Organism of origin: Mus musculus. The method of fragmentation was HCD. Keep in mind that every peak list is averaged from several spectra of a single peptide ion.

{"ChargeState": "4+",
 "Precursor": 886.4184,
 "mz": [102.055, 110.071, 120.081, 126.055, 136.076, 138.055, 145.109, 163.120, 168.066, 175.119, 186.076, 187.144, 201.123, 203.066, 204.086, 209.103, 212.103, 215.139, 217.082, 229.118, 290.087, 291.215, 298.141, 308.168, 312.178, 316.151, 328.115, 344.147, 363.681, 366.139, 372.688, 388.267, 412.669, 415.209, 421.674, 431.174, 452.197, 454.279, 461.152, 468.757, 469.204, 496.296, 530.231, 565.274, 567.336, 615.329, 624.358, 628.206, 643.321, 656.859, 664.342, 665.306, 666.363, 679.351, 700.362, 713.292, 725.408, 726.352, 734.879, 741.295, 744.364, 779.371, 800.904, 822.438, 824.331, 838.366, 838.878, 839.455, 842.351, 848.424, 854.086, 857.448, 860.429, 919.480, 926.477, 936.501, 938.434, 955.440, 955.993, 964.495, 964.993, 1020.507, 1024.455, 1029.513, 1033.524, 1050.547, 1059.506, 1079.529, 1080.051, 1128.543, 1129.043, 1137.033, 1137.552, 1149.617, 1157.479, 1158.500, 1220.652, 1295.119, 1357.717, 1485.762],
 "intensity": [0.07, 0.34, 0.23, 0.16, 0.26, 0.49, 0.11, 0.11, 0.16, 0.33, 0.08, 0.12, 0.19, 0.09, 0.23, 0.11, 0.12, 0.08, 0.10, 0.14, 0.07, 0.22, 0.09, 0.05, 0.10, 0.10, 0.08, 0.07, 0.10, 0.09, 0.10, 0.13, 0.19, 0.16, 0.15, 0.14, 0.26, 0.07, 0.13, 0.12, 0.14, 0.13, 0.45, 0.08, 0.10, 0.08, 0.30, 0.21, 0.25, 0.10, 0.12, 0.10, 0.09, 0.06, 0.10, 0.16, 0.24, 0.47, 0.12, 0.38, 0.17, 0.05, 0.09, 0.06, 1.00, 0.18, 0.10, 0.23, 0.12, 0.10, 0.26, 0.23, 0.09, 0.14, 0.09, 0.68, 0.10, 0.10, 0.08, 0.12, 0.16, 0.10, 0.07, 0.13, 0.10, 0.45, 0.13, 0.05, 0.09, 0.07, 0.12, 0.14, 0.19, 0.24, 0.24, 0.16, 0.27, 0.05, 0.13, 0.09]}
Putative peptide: [iTRAQ4plex]-SNS[Phospho]DITISDIDTEDVLDQHAVNPNTGAALHR
Confidence in the match: 65%
Lower-ranked matches: [iTRAQ4plex]-S[Phospho]NSDITISDIDTEDVLDQHAVNPNTGAALHR (confidence 35%)
Positional isomers that this scan does not fully resolve.
Fragment assignments (top candidate):
* 102.055 = immonium E
* 110.071 = immonium H
* 145.109 = intact tag
* 175.119 = y1
* 187.144 = internal IT-CO
* 201.123 = internal IS
* 203.066 = internal SD
* 209.103 = internal HA
* 212.103 = internal NP
* 215.139 = internal IT
* 217.082 = internal DT
* 229.118 = internal DI
* 298.141 = internal ISD-H2O
* 308.168 = internal HAV
* 312.178 = y2
* 316.151 = internal ISD
* 344.147 = internal DID
* 415.209 = b3-H3PO4
* 431.174 = internal SDID
* 461.152 = internal DTED
* 468.757 = y9++
* 496.296 = y4
* 530.231 = b4-H3PO4
* 567.336 = y5
* 624.358 = y6
* 628.206 = b4
* 643.321 = y18+++
* 679.351 = y13++
* 713.292 = a5
* 725.408 = y7
* 734.879 = y14-NH3++
* 741.295 = b5
* 744.364 = b6-H3PO4
* 800.904 = y15++
* 822.438 = y8-NH3
* 824.331 = b6-H2O
* 839.455 = y8
* 842.351 = b6
* 848.424 = y16-H2O++
* 857.448 = y16++
* 919.480 = y9-NH3
* 936.501 = y9
* 955.440 = b7
* 955.993 = y18-NH3++
* 964.495 = y18++
* 964.993 = y18++ M+1
* 1020.507 = y19-NH3++
* 1024.455 = b8-H2O
* 1033.524 = y10-NH3
* 1050.547 = y10
* 1059.506 = b9-H3PO4
* 1079.529 = y20++
* 1128.543 = y21-NH3++
* 1129.043 = y21-NH3++ M+1
* 1137.033 = y21++
* 1137.552 = y21++ M+1
* 1149.617 = y11
* 1157.479 = b9
* 1158.500 = b9 M+1
* 1220.652 = y12
* 1357.717 = y13
* 1485.762 = y14